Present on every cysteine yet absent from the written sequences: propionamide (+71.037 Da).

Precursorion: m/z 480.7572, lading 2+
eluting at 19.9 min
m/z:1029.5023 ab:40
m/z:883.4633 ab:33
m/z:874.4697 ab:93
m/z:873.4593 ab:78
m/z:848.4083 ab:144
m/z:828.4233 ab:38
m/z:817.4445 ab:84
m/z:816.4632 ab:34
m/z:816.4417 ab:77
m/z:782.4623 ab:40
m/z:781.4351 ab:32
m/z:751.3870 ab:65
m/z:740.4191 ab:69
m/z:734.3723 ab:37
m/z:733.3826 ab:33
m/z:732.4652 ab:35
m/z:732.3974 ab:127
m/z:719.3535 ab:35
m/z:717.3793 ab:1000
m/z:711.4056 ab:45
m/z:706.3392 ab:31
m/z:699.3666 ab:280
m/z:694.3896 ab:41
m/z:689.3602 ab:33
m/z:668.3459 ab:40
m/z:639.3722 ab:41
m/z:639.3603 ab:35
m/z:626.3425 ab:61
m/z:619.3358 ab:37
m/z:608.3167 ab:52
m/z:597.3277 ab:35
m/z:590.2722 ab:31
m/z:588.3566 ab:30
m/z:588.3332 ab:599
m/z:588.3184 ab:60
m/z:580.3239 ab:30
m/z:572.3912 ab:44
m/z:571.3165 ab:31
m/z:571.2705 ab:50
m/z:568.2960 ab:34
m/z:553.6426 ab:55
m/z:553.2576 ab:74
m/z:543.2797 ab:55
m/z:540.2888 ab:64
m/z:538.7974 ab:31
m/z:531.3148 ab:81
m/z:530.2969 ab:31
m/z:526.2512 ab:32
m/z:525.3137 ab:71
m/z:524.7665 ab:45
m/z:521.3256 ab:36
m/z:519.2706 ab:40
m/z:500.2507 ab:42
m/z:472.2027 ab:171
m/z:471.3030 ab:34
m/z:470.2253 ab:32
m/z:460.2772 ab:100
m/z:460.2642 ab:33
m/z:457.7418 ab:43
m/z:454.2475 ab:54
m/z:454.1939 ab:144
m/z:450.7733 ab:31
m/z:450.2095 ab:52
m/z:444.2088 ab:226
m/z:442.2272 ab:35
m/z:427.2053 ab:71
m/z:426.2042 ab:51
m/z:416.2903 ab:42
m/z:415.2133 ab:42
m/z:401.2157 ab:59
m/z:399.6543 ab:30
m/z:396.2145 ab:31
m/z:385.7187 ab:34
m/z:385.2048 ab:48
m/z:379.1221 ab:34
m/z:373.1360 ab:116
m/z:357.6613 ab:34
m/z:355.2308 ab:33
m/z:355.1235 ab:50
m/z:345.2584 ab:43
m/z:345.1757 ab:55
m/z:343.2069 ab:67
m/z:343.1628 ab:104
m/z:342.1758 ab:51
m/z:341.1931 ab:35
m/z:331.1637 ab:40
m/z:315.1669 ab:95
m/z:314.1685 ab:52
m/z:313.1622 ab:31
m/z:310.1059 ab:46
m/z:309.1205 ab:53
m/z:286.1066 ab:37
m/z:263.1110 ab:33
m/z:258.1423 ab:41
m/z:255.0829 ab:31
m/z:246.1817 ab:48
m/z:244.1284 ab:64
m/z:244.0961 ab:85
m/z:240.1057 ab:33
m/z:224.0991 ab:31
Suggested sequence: SGVEGADVVK - very strong, 99%
Modifications: none
Formula: C40H69N11O16
Cleavages seen: 7 of 9
Protein: Hexokinase-1 (HK1, P19367)
Location: 178-187
Measured neutral mass: 959.500 Da
Peptide ends: one end was not made by the enzyme
Identified fragments: {"y2": 246.1817, "y4": 460.2772, "y5": 531.3148, "y6": 588.3332, "y7": 717.3793, "y8": 816.4417, "y9": 873.4593, "b3": 244.1284, "y6-NH3": 571.3165, "y7-H2O": 699.3666, "int(DVV)": 314.1685, "int(GVEG)": 343.1628, "int(EGAD)": 373.1360, "int(ADVV)": 385.2048}

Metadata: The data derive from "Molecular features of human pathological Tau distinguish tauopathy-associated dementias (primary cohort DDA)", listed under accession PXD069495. Taxon: Homo sapiens. Recorded for this sample: material: cerebral cortex; clinical group: Alzheimer disease; extract: sarkosyl-insoluble fraction. The proteins were cleaved with trypsin. The data come from timsTOF Pro.